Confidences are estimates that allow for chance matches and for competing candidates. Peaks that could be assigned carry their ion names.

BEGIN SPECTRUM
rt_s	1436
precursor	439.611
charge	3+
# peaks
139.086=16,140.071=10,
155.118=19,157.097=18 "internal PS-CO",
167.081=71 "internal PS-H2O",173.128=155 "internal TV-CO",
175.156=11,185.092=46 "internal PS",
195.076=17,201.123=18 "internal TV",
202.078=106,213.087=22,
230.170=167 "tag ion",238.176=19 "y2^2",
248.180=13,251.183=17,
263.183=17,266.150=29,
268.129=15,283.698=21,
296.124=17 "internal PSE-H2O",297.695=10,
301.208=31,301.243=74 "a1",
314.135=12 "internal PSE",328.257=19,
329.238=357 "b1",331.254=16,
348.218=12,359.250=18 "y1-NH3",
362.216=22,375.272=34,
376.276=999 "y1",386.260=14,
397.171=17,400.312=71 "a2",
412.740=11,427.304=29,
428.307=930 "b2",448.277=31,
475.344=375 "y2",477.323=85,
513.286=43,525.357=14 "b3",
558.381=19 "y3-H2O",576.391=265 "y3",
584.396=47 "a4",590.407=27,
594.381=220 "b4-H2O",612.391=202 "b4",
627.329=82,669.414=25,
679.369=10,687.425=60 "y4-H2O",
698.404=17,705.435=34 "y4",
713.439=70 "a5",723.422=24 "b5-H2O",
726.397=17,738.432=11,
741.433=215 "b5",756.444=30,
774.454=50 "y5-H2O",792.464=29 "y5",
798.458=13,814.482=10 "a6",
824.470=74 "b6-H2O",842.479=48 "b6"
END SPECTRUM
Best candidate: (+229.16)-VVPSETVK(+229.16)
How sure: 99%
Competing matches: n/a
Modifications: a TMT 6/10/11-plex tag on the N-terminus and a TMT 6/10/11-plex tag on K8
Chemical formula: C54[13C]8H107N11[15N]2O17
Monoisotopic mass: 1315.8117 Da
Cleavages seen: 7 of 7
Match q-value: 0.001
Observed mass: 1315.811 Da
Order not shown by the fragments: none

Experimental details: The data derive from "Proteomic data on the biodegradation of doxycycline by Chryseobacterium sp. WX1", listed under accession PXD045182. Sample from Chryseobacterium sp. P567. Digestion enzyme: trypsin. Mass spectrometer: Orbitrap Exploris 480. Fragmentation method: HCD.